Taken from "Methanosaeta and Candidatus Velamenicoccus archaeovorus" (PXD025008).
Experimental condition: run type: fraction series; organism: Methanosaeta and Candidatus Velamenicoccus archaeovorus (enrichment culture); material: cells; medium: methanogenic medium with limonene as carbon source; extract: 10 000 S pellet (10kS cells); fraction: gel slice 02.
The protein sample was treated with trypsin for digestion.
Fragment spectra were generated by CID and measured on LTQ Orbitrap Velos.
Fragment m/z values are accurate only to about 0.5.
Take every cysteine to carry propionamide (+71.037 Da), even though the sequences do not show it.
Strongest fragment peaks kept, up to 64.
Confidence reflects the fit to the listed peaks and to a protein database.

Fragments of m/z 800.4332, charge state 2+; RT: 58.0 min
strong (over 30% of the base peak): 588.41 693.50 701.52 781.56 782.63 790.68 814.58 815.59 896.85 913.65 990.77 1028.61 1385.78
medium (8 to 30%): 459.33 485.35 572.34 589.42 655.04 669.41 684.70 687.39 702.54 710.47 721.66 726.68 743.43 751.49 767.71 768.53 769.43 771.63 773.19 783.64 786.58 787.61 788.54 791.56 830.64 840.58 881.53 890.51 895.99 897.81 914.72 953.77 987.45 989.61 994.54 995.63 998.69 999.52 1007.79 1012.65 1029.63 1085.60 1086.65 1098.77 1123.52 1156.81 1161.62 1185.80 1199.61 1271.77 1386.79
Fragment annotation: {"y4+": 459.33, "b5+": 572.34, "y5+": 588.41, "y5+ isotope": 589.42, "b6-H2O+": 669.41, "b6+": 687.39, "y12++": 693.50, "y6+": 701.52, "y6+ isotope": 702.54, "b7+": 786.58, "y7+": 814.58, "y7+ isotope": 815.59, "b8-H2O+": 881.53, "y8+": 913.65, "y8+ isotope": 914.72, "b9-H2O+": 994.54, "b9+": 1012.65, "y9+": 1028.61, "y9+ isotope": 1029.63, "y10+": 1156.81, "y11+": 1271.77, "y12+": 1385.78, "y12+ isotope": 1386.79}
Peptide call: TINDQDVLLEQLAK (99%)
PTMs: none
Error: +0.2 ppm
Share of listed intensity explained: 52%
Cleavages seen: 9 of 13
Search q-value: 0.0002
Measured neutral mass: 1598.852 Da
Order not fixed by the main ion series: T1-I2, Q11-K14